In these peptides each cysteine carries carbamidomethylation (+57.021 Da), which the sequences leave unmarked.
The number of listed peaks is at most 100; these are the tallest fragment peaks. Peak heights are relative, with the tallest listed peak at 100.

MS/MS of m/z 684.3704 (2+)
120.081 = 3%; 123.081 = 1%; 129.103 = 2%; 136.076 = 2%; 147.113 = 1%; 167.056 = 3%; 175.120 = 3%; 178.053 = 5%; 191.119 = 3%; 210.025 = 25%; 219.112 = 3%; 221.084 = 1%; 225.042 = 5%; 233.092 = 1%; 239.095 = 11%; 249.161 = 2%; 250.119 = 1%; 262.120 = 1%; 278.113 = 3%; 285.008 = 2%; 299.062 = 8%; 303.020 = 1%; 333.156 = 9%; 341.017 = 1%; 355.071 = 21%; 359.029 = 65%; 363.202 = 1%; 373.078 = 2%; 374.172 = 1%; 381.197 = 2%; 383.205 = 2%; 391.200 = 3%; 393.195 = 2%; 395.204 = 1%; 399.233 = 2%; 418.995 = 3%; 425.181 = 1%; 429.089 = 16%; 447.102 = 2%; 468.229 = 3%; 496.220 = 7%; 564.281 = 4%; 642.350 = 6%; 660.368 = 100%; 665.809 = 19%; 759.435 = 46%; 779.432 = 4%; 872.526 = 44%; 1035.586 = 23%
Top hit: AFNYLVPVTTSR
Confidence in the match: 99%
Elemental formula: C63H98N16O18
Theoretical neutral mass: 1366.7245 Da
Mass error: +1.3 ppm
Matched intensity: 54%
Backbone bonds with an ion: 7 of 11
Taxon: Chlamydomonas reinhardtii
Neutral mass: 1366.726 Da
Order not fixed by the main ion series: A1-F2, P7-T9, T10-S11
Labelled peaks: 120.08 -> immonium F | 136.08 -> immonium Y | 175.12 -> y1 | 191.12 -> a2 | 219.11 -> b2 | 250.12 -> int(NY-CO) | 262.12 -> int(FN) | 278.11 -> int(NY) | 333.16 -> b3 | 363.20 -> y3 | 391.20 -> int(NYL) | 425.18 -> int(FNY) | 496.22 -> b4 | 642.35 -> y6-H2O | 660.37 -> y6 | 759.44 -> y7 | 872.53 -> y8 | 1035.59 -> y9

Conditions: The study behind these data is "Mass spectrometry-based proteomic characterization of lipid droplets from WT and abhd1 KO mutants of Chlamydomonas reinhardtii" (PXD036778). Sample origin: Chlamydomonas reinhardtii. Lipid droplets were isolated from nitrogen-starved Chlamydomonas reinhardtii wild type and two abhd1 insertional knockout mutants. Label-free proteomics compares the LD protein composition between the mutants and wild type, with three replicates each. Conditions of this sample: material: isolated lipid droplets; treatment: nitrogen starvation; genotype: abhd1-1 knockout. Enzyme: trypsin. Measured on Q Exactive HF.